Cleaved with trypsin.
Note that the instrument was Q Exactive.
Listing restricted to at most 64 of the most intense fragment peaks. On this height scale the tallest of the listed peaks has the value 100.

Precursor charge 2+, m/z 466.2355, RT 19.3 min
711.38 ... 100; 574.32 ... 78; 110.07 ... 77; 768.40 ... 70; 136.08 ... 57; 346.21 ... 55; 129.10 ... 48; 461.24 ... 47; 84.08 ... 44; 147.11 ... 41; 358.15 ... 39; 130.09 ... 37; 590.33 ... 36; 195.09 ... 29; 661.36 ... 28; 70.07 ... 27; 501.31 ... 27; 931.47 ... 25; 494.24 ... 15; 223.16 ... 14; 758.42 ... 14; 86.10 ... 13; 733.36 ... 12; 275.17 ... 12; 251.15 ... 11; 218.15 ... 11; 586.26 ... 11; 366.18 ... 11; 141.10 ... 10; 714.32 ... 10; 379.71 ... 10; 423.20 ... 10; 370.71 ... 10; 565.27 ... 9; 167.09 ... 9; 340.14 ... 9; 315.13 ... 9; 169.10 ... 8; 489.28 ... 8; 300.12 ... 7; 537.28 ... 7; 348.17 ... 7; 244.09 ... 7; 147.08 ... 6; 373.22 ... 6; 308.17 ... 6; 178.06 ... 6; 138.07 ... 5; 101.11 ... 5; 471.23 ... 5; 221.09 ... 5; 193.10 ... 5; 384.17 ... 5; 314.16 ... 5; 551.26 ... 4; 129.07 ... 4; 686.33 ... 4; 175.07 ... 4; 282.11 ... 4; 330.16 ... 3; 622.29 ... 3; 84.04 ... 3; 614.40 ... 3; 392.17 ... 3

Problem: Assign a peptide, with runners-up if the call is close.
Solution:
1. YGHIDAGAK: very high, 99%

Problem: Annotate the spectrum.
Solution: 147.11 [y(1)], 218.15 [y(2)], 275.17 [y(3)], 346.21 [y(4)], 461.24 [y(5)], 574.32 [y(6)], 711.38 [y(7)], 768.40 [y(8)], 221.09 [b(2)], 358.15 [b(3)], 471.23 [b(4)], 586.26 [b(5)], 714.32 [b(7)], 129.10 [y(1)-18], 130.09 [y(1)-17], 340.14 [b(3)-18], 193.10 [a(2)], 330.16 [a(3)], 686.33 [a(7)], 931.47 [parent], 129.07 [int AG], 167.09 [int GH-28], 195.09 [int GH], 223.16 [int HI-28], 244.09 [int DAG], 251.15 [int HI], 308.17 [int GHI], 315.13 [int DAGA], 366.18 [int HID], 423.20 [int GHID], 84.08 [immonium K-17], 86.10 [immonium L/I], 101.11 [immonium K], 110.07 [immonium H], 136.08 [immonium Y]

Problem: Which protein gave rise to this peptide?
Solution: Glyceraldehyde-3-phosphate dehydrogenase (gapA, A0A0B7GZA6, Treponema phagedenis), residues 113 to 121 (shared; other genes: 1).

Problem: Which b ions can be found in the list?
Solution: b2, b3, b4, b5 and b7.